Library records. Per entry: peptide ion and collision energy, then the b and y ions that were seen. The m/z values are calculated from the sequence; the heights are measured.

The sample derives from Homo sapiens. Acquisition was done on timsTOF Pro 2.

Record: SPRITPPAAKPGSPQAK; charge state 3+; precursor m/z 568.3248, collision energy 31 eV
> 341.193[53] [b3]
> 342.687[10] [y7^2]
> 443.261[29] [y4]
> 530.293[29] [y5]
> 555.325[62] [b5]
> 681.891[26] [y14^2]
> 684.367[100] [y7]
> 778.931[53] [b16^2]
> 812.462[35] [y8]
> 820.468[56] [b8]
> 883.500[44] [y9]
> 891.505[39] [b9]
> 1019.600[31] [b10]

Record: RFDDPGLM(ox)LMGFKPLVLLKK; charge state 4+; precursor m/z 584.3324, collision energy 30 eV
> 401.198[38] [b7^2]
> 405.794[88] [y7^2]
> 419.204[44] [b3]
> 474.716[87] [b8^2]
> 501.376[38] [y4]
> 534.231[56] [b4]
> 543.376[60] [y9^2]
> 571.887[71] [y10^2]
> 631.283[39] [b5]
> 637.407[100] [y11^2]
> 688.305[99] [b6]
> 693.949[92] [y12^2]
> 713.528[63] [y6]
> 767.467[64] [y13^2]
> 801.389[82] [b7]
> 810.581[81] [y7]
> 811.397[31] [b14^2]
> 824.009[58] [y14^2]
> 852.519[59] [y15^2]
> 901.046[63] [y16^2]
> 938.676[48] [y8]
> 948.424[28] [b8]
> 1061.508[12] [b9]
> 1142.766[57] [y10]
> 1192.549[22] [b10]

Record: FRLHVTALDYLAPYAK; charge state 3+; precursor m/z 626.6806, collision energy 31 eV
> 327.198[75] [b5^2]
> 377.722[49] [b6^2]
> 413.229[48] [y7^2]
> 413.240[100] [b7^2]
> 417.261[17] [b3]
> 469.782[32] [b8^2]
> 478.266[53] [y4]
> 527.284[62] [y9^2]
> 527.296[94] [b9^2]
> 549.303[59] [y5]
> 554.320[35] [b4]
> 562.803[31] [y10^2]
> 608.827[43] [b10^2]
> 613.327[34] [y11^2]
> 653.388[31] [b5]
> 662.387[43] [y6]
> 665.369[54] [b11^2]
> 700.888[33] [b12^2]
> 754.436[25] [b6]
> 825.451[44] [y7]
> 825.473[19] [b7]
> 830.946[25] [b14^2]
> 865.983[37] [y15^2]
> 938.557[15] [b8]
> 940.477[63] [y8]
> 1053.562[42] [y9]
> 1053.584[21] [b9]
> 1124.599[10] [y10]
> 1216.647[18] [b10]
> 1225.646[8] [y11]
> 1400.769[3] [b12]

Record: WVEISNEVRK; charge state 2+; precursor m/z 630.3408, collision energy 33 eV
> 286.155[21] [b2]
> 303.214[20] [y2]
> 402.282[19] [y3]
> 415.198[32] [b3]
> 531.325[38] [y4]
> 615.314[53] [b5]
> 645.368[35] [y5]
> 732.400[21] [y6]
> 845.484[100] [y7]
> 858.399[34] [b7]
> 957.468[20] [b8]
> 974.527[90] [y8]
> 1073.595[29] [y9]
> 1113.569[15] [b9]

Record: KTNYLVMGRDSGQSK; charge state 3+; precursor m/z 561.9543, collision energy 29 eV
> 506.257[45] [y5]
> 532.761[100] [y10^2]
> 589.303[67] [y11^2]
> 589.803[85] [b10^2]
> 621.284[56] [y6]
> 670.835[97] [y12^2]
> 719.409[34] [b6]
> 727.856[72] [y13^2]
> 769.375[52] [b14^2]
> 778.380[45] [y14^2]
> 834.406[38] [y8]
> 1064.515[15] [y10]
> 1177.599[38] [y11]
> 1178.599[22] [b10]

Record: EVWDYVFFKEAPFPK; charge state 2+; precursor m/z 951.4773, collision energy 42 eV
> 244.166[60] [y2]
> 391.234[52] [y3]
> 415.198[58] [b3]
> 488.287[76] [y4]
> 530.225[86] [b4]
> 559.324[70] [y5]
> 688.366[67] [y6]
> 693.288[100] [b5]
> 792.356[56] [b6]
> 816.461[58] [y7]
> 939.425[77] [b7]
> 963.530[26] [y8]
> 1086.493[16] [b8]
> 1110.598[40] [y9]
> 1209.667[80] [y10]
> 1214.588[53] [b9]
> 1343.631[27] [b10]
> 1372.730[85] [y11]
> 1414.668[48] [b11]
> 1487.757[30] [y12]
> 1658.789[26] [b13]

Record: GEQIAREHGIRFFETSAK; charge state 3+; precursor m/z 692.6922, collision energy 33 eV
> 315.130[87] [b3]
> 535.272[86] [y5]
> 646.841[73] [y11^2]
> 771.402[63] [b13^2]
> 784.395[44] [b7]
> 835.924[57] [b14^2]
> 881.473[100] [y15^2]
> 921.454[49] [b8]
> 929.963[57] [b16^2]
> 965.482[80] [b17^2]

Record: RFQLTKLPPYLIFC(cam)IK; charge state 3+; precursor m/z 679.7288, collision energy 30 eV
> 527.294[74] [y8^2]
> 545.319[59] [b4]
> 567.296[70] [y4]
> 575.820[98] [y9^2]
> 646.367[100] [b5]
> 680.380[43] [y5]
> 774.462[43] [b6]
> 793.464[47] [y6]
> 887.546[99] [b7]
> 1053.580[74] [y8]
> 1150.633[31] [y9]

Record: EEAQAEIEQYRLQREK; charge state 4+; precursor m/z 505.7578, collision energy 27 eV
> 259.092[25] [b2]
> 529.225[32] [b5]
> 560.315[37] [y4]
> 560.815[14] [y8^2]
> 625.336[35] [y9^2]
> 658.268[30] [b6]
> 681.878[68] [y10^2]
> 746.399[100] [y11^2]
> 781.918[39] [y12^2]
> 794.884[67] [b13^2]
> 845.947[51] [y13^2]